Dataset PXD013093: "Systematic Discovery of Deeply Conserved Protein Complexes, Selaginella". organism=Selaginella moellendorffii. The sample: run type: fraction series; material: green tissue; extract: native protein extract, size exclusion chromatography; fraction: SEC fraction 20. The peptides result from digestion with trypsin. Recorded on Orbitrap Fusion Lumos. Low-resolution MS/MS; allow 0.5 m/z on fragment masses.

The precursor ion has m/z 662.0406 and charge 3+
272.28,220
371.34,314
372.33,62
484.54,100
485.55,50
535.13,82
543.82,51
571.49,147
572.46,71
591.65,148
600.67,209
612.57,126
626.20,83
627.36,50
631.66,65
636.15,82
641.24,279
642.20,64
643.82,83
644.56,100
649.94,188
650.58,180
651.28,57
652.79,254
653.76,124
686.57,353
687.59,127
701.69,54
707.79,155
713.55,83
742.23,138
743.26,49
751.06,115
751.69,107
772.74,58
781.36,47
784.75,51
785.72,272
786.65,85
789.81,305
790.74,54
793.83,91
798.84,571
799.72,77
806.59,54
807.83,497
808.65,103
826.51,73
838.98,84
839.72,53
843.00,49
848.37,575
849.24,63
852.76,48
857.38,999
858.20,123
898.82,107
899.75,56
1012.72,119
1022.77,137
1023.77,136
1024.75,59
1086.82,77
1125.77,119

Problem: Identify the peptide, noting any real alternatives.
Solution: DKLQTTAGSLALVDSIVPR, probability 0.99

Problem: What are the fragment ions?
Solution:
ion	m/z
y2	272.28
y3	371.34
y4	484.54
y5	571.49
y6	686.57
y7	785.72
y8	898.82
b11	1086.82
b12^2+	600.67
b14^2+	707.79
b16^2+	807.83
b17^2+	857.38
b11-H2O^2+	535.13
b12-H2O^2+	591.65
b16-H2O^2+	798.84
b17-H2O^2+	848.37
b13-H2O^2+ or y13-NH3^2+	641.24
b15-H2O^2+ or y15-NH3^2+	742.23
y3 iso1	372.33
y5 iso1	572.46
y7 iso1	786.65
y8 iso1	899.75

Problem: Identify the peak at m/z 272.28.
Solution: The peak at m/z 272.28 comes from y2, that is, the last 2 residues (PR), charge 1+.